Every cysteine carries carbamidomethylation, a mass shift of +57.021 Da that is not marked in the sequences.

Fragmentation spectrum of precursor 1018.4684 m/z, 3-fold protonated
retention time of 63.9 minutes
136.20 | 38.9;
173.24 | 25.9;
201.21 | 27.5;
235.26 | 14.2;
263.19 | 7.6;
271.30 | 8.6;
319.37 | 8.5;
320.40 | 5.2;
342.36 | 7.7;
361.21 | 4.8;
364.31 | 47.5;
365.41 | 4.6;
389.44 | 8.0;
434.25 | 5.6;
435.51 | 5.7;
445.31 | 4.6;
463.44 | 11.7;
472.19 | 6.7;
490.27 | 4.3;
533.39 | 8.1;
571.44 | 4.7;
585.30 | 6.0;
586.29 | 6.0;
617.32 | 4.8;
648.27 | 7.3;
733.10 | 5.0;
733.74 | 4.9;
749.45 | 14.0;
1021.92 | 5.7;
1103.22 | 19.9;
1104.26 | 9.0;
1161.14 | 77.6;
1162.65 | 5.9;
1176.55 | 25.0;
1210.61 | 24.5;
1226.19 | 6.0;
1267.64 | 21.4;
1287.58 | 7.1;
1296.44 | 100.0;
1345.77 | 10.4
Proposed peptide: SIYVGNVDYGATAEELEAHFHGCGSVN(+0.98)R (very low)
Peak annotations: 389.44 [y(3)+] | 533.39 [y(5)+] | 586.29 [y(10)++] | 1021.92 [y(19)++] | 1161.14 [y(21)++] | 1210.61 [y(22)++] | 1267.64 [y(23)++] | 1296.44 [y(24)++] | 1345.77 [y(25)++] | 201.21 [b(2)+] | 364.31 [b(3)+] | 463.44 [b(4)+] | 445.31 [b(4)-H2O+] | 617.32 [b(6)-NH3+] | 173.24 [a(2)+] | 136.20 [imm. Y] | 365.41 [b(3)+ 13C]

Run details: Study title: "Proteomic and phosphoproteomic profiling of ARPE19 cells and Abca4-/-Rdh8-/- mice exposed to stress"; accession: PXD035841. The study covers Homo sapiens and Mus musculus. Conditions of this sample: genotype: Abca4-/-Rdh8-/- double knockout; material: retina. Digestion protease: trypsin. Acquisition: HCD on Orbitrap Fusion Lumos. Fragment masses are of low resolution, good to about 0.5 m/z.